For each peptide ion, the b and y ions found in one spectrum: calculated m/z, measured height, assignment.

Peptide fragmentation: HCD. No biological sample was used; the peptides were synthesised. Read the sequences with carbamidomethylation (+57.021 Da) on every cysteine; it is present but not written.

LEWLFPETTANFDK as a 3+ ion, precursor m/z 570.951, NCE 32
147.113, 0.327 = y1
243.134, 1.000 = b2
262.140, 0.101 = y2
409.208, 0.071 = y3
429.213, 0.524 = b3
511.743, 0.045 = y9 2+
523.251, 0.148 = y4
542.297, 0.152 = b4
594.288, 0.183 = y5
689.366, 0.047 = b5
695.336, 0.077 = y6
1022.479, 0.137 = y9

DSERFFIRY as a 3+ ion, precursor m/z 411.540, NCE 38
182.081, 0.091 = y1
203.066, 0.072 = b2
338.182, 0.365 = y2
451.256, 1.000 = y6 2+
451.266, 1.000 = y3
488.210, 0.159 = b4
515.777, 0.309 = y7 2+
559.293, 0.242 = y8 2+
598.335, 0.397 = y4
635.278, 0.027 = b5
745.403, 0.275 = y5

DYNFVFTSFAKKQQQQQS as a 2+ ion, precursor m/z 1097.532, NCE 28
234.108, 0.061 = y2
279.098, 0.187 = b2
362.167, 0.159 = y3
393.140, 0.872 = b3
490.226, 0.112 = y4
540.209, 1.000 = b4
618.284, 0.127 = y5
639.277, 0.589 = b5
704.863, 0.102 = y12 2+
746.343, 0.087 = y6
778.397, 0.414 = y13 2+
786.346, 0.199 = b6
827.931, 0.216 = y14 2+
874.438, 0.359 = y7
887.393, 0.116 = b7
901.465, 0.278 = y15 2+
916.952, 0.122 = b15 2+
958.487, 0.271 = y16 2+
974.425, 0.042 = b8
980.981, 0.302 = b16 2+
1002.533, 0.272 = y8
1040.018, 0.288 = y17 2+
1045.010, 0.476 = b17 2+
1073.570, 0.271 = y9
1192.531, 0.068 = b10
1220.638, 0.199 = y10
1307.670, 0.266 = y11
1408.718, 0.194 = y12
1448.721, 0.051 = b12
1555.786, 0.095 = y13

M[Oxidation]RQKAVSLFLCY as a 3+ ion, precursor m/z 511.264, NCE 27
182.081, 1.000 = y1
304.144, 0.023 = b2
316.171, 0.011 = b5 2+
342.112, 0.503 = y2
365.705, 0.038 = b6 2+
409.221, 0.013 = b7 2+
432.202, 0.042 = b3
455.196, 0.026 = y3
465.763, 0.274 = b8 2+
539.297, 0.834 = b9 2+
560.297, 0.044 = b4
595.839, 0.563 = b10 2+
631.334, 0.088 = b5
675.855, 0.149 = b11 2+
730.403, 0.164 = b6
817.435, 0.020 = b7
930.519, 0.044 = b8
1077.587, 0.029 = b9
1190.671, 0.015 = b10

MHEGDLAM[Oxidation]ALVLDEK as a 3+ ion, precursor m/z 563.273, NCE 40
147.113, 1.000 = y1
269.107, 0.641 = b2
276.155, 0.652 = y2
391.182, 0.604 = y3
398.149, 0.130 = b3
504.266, 0.708 = y4
570.198, 0.588 = b5
603.335, 0.695 = y5
683.282, 0.752 = b6
716.419, 0.248 = y6
754.319, 0.849 = b7
787.456, 0.275 = y7
972.391, 0.088 = b9

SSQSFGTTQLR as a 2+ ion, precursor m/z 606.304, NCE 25
175.071, 0.064 = b2
175.119, 0.062 = y1
288.203, 0.085 = y2
303.130, 0.090 = b3
390.162, 0.183 = b4
411.727, 0.028 = y7 2+
416.262, 0.067 = y3
517.309, 0.163 = y4
519.272, 0.183 = y9 2+
537.230, 0.068 = b5
562.788, 0.032 = y10 2+
594.252, 0.016 = b6
618.357, 0.149 = y5
675.378, 1.000 = y6
695.299, 0.013 = b7
822.447, 0.524 = y7
909.479, 0.820 = y8
924.406, 0.006 = b9
1037.537, 0.070 = y9

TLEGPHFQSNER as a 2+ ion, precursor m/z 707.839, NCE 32
175.119, 0.236 = y1
215.139, 0.383 = b2
459.215, 0.501 = y7 2+
505.237, 0.257 = y4
507.741, 0.430 = y8 2+
536.252, 1.000 = y9 2+
600.773, 0.686 = y10 2+
633.295, 0.413 = y5
635.315, 0.108 = b6
657.315, 0.272 = y11 2+
780.363, 0.827 = y6
782.383, 0.112 = b7
910.442, 0.152 = b8
917.422, 0.193 = y7
1014.475, 0.356 = y8
1071.497, 0.539 = y9
1200.539, 0.471 = y10

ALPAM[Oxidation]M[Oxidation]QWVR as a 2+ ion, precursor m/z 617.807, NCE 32
175.119, 0.096 = y1
185.128, 0.063 = b2
274.187, 0.042 = y2
282.181, 0.012 = b3
353.218, 0.003 = b4
368.184, 0.004 = y5 2+
441.702, 0.045 = y6 2+
460.267, 0.053 = y3
477.220, 0.043 = y7 2+
500.254, 0.002 = b5
525.747, 1.000 = y8 2+
582.289, 0.014 = y9 2+
588.325, 0.046 = y4
735.361, 0.065 = y5
882.396, 0.083 = y6
953.433, 0.088 = y7
1050.486, 0.115 = y8

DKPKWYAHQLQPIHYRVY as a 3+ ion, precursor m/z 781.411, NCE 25
182.081, 0.024 = y1
244.129, 0.210 = b2
369.190, 0.071 = y5 2+
437.251, 0.044 = y3
469.277, 0.041 = b4
474.259, 0.160 = y7 2+
513.761, 0.079 = b8 2+
538.288, 0.029 = y8 2+
577.791, 0.342 = b9 2+
594.830, 0.041 = y9 2+
600.314, 0.176 = y4
634.333, 0.363 = b10 2+
655.356, 0.040 = b5
658.859, 0.121 = y10 2+
698.362, 1.000 = b11 2+
727.389, 0.149 = y11 2+
737.373, 0.254 = y5
746.888, 0.040 = b12 2+
762.907, 0.077 = y12 2+
803.430, 0.094 = b13 2+
844.439, 0.225 = y13 2+
850.457, 0.029 = y6
871.960, 0.062 = b14 2+
937.478, 0.322 = y14 2+
947.510, 0.848 = y7
1001.526, 0.096 = y15 2+
1026.516, 0.102 = b8
1050.052, 0.882 = y16 2+
1075.568, 0.192 = y8

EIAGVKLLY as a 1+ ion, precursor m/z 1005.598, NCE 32
182.081, 0.024 = y1
243.134, 0.199 = b2
295.165, 0.096 = y2
314.171, 0.103 = b3
371.193, 0.631 = b4
408.249, 0.014 = y3
470.261, 0.497 = b5
536.344, 0.457 = y4
598.356, 0.197 = b6
635.413, 0.031 = y5
692.434, 0.037 = y6
711.440, 1.000 = b7
763.471, 0.049 = y7
824.524, 0.301 = b8

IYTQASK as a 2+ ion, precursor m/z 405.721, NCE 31
147.113, 0.386 = y1
234.145, 0.305 = y2
277.155, 0.096 = b2
305.182, 0.343 = y3
433.241, 0.102 = y4
534.288, 0.941 = y5
697.352, 1.000 = y6

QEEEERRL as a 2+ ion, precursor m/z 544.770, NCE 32
258.108, 0.093 = b2
287.177, 0.108 = y4 2+
288.203, 0.099 = y2
351.698, 0.145 = y5 2+
387.151, 0.021 = b3
416.220, 0.406 = y6 2+
444.304, 0.248 = y3
479.223, 1.000 = b7 2+
480.741, 0.069 = y7 2+
516.194, 0.015 = b4
573.347, 0.063 = y4
645.236, 0.057 = b5
702.389, 0.021 = y5
801.337, 0.047 = b6
831.432, 0.041 = y6

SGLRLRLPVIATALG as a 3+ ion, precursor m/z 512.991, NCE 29
189.123, 0.071 = y2
260.160, 0.002 = y3
496.822, 0.031 = b9 2+
553.364, 0.046 = b10 2+
588.882, 0.050 = b11 2+
639.406, 0.181 = b12 2+
640.414, 0.020 = y12 2+
674.925, 1.000 = b13 2+
731.467, 0.065 = b14 2+

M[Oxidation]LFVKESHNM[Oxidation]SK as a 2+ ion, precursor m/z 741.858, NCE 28
234.145, 0.074 = y2
261.127, 0.723 = b2
381.180, 0.094 = y3
408.195, 0.926 = b3
488.729, 0.069 = y8 2+
495.223, 0.353 = y4
507.264, 0.311 = b4
538.264, 0.101 = y9 2+
611.798, 0.526 = y10 2+
625.289, 0.271 = b10 2+
632.282, 0.075 = y5
668.805, 0.372 = b11 2+
719.314, 0.306 = y6
764.401, 0.100 = b6
848.357, 0.789 = y7
976.452, 1.000 = y8
988.492, 0.197 = b8
1075.520, 0.600 = y9
1222.589, 0.385 = y10